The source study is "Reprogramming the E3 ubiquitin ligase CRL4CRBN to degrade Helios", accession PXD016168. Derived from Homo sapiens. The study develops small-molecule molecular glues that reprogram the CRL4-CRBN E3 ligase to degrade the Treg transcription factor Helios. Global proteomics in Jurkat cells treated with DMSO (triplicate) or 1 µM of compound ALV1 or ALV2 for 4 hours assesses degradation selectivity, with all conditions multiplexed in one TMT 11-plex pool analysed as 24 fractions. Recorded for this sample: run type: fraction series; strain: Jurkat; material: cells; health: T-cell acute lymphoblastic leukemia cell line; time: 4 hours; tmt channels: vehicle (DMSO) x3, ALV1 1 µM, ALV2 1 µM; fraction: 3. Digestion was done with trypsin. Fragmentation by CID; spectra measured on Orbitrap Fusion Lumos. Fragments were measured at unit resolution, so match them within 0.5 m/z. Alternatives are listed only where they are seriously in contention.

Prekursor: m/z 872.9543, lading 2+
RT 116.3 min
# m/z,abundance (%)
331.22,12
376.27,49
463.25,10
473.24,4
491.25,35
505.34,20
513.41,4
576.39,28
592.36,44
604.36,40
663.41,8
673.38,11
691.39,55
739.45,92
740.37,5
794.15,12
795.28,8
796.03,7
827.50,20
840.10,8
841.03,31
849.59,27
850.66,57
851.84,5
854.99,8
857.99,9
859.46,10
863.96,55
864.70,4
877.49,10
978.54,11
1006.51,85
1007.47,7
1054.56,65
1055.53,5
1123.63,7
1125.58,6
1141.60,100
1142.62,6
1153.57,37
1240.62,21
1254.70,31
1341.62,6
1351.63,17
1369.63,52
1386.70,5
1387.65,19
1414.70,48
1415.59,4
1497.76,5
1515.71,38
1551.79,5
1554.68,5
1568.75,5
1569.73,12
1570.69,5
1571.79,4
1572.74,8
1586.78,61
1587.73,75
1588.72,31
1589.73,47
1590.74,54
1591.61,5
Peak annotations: y1 at 376.27, y2 at 505.34, y3 at 592.36, y4 at 739.45, y6 at 1054.56, y7 at 1141.60, y8 at 1254.70, y9 at 1414.70, b1 at 331.22, b2 at 491.25, b3 at 604.36, b4 at 691.39, b5 at 877.49, b6 at 1006.51, b7 at 1153.57, b8 at 1240.62, b9 at 1369.63, y7-H2O at 1123.63, b2-H2O at 473.24, b4-H2O at 673.38, b5-H2O at 859.46, b9-H2O at 1351.63, a2 at 463.25, a3 at 576.39, a4 at 663.41, a6 at 978.54, a7 at 1125.58, a9 at 1341.62, parent-H2O 2+ at 863.96, y4 isotope at 740.37, b6 isotope at 1007.47, y6 isotope at 1055.53, y7 isotope at 1142.62, y9 isotope at 1415.59
Sequence: [TMT6plex]-TC[Carbamidomethyl]LSWEFSEK[TMT6plex]
Match confidence: near certain
Elemental formula: C73[13C]8H123N15[15N]2O23S | Calculated mass: 1743.8908 Da | Error: +1.9 ppm | Cleavages seen: 9 of 9 | Taxon: Homo sapiens | Precursor neutral mass: 1743.894 Da